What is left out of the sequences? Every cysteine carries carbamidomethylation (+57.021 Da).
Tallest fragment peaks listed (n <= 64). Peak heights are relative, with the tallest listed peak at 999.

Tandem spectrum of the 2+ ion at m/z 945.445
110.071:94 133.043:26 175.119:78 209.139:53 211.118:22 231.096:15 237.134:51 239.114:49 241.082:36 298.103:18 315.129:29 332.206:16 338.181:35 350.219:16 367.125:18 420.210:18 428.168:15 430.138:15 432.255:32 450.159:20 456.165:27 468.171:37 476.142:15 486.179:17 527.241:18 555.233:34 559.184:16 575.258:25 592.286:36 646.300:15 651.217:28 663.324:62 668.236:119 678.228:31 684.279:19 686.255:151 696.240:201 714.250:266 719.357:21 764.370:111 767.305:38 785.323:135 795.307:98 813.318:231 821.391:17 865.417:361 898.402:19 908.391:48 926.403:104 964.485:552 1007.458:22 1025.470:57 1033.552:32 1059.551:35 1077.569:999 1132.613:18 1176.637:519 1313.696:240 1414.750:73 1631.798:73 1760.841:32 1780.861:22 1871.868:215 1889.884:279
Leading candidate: EEGCTHVIVTTACGSLR
Estimated confidence: 0.99
Calculated mass: 1888.8771 Da
Bond coverage: 13 of 16
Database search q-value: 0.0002
Measured neutral mass: 1888.875 Da
Assignments: 110.071 imm H, 133.043 imm C(cam), 175.119 y1, 209.139 internal HV-CO, 211.118 internal TH-CO, 231.096 a2, 237.134 internal HV, 239.114 internal TH, 241.082 b2-H2O, 298.103 b3-H2O, 338.181 internal THV, 350.219 internal HVI, 432.255 y4, 456.165 internal GCTH, 476.142 b4, 559.184 b5-H2O, 575.258 y5-NH3, 592.286 y5, 646.300 y6-NH3, 663.324 y6, 686.255 a6, 696.240 b6-H2O, 714.250 b6, 764.370 y7, 785.323 a7, 795.307 b7-H2O, 813.318 b7, 865.417 y8, 898.402 a8, 908.391 b8-H2O, 926.403 b8, 964.485 y9, 1007.458 b9-H2O, 1025.470 b9, 1059.551 y10-H2O, 1077.569 y10, 1176.637 y11, 1313.696 y12, 1414.750 y13, 1631.798 y15, 1760.841 y16, 1889.884 p

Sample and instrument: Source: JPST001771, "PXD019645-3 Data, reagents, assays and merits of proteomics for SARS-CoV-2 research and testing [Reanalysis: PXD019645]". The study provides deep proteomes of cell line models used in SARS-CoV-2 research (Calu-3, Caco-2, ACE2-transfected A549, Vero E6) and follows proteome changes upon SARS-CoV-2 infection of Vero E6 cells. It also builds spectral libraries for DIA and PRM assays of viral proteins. Sample conditions: material: cells. Proteins were proteolysed with trypsin. MS instrument: Orbitrap Fusion Lumos.